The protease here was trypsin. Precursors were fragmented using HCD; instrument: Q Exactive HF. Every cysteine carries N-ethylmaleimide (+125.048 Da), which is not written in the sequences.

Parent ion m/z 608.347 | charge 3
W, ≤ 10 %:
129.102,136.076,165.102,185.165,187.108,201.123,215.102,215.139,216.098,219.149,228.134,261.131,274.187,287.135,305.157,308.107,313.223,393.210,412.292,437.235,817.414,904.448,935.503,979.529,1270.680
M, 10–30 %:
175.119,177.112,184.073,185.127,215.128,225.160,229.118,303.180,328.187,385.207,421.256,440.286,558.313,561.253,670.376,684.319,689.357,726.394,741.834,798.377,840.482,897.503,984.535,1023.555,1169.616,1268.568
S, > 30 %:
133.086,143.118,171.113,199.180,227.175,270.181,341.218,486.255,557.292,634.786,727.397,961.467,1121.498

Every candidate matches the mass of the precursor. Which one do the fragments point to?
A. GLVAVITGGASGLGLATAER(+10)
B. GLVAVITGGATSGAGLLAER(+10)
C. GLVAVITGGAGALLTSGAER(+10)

Candidate A: GLVAVITGGASGLGLATAER(+10). Count the b and y ions that match: 14 for A, 9 for B and 9 for C.

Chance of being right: 0.99
Annotation: 185.127 y1 +R(+10), 385.207 y3 +AE, 486.255 y4 +T, 557.292 y5 +A, 670.376 y6 +L, 727.397 y7 +G, 840.482 y8 +L, 897.503 y9 +G, 984.535 y10 +S, 1169.616 y13 +GGA, 171.113 b2 +GL, 270.181 b3 +V, 341.218 b4 +A, 440.286 b5 +V, 143.118 a2, 313.223 a4, 412.292 a5, 215.139 internal IT, 216.098 internal TGG, 228.134 internal GLG, 287.135 internal TGGA